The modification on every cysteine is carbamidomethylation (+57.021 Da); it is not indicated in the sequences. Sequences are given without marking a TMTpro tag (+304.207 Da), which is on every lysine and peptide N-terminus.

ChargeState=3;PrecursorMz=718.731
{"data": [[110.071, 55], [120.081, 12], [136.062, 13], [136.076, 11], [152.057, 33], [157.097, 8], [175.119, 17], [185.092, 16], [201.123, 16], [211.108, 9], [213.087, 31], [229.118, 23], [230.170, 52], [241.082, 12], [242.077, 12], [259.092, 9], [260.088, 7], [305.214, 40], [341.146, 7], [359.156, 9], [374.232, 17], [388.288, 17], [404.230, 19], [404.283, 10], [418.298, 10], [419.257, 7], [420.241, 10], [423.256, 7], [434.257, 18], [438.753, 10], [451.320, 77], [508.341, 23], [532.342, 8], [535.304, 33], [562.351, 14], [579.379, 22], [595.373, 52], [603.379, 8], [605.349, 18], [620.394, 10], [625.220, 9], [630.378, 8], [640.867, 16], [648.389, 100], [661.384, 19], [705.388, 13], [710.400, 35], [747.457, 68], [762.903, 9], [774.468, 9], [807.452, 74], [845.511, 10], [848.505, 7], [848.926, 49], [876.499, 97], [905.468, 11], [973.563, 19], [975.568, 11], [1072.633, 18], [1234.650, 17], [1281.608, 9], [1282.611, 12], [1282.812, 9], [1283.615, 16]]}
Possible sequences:
1. ETIVEVGSDLPDSGK (prob. 99%)
Modified residues: only the fixed ones
Theoretical neutral mass: 2153.1713 Da
Explained intensity: 58%
Bond coverage: 12 of 14
Taxon: Homo sapiens
Residues whose order the peaks leave open: G7-D9
Fragment annotation:
- y1, 451.320
- y2, 508.341
- y3, 595.373
- y4, 710.400
- y5, 807.452
- y5^2+, 404.230
- b1, 434.257
- b2, 535.304
- b3, 648.389
- b4, 747.457
- b5, 876.499
- b6, 975.568
- b9, 1234.650
- b3-H2O, 630.378
- a3, 620.394
- a5, 848.505
- int(VG), 157.097
- int(PD-CO), 185.092
- int(VE-CO), 201.123
- int(VE-H2O), 211.108
- int(PD), 213.087
- int(VE), 229.118
- int(GSD-H2O), 242.077
- int(GSD), 260.088
- int(VGSD), 359.156
- intact tag, 305.214

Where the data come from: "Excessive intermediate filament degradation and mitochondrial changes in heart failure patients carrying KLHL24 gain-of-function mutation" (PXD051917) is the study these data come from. Organism: Homo sapiens. Digested with trypsin. Instrument: Orbitrap Exploris 480; fragmentation: HCD.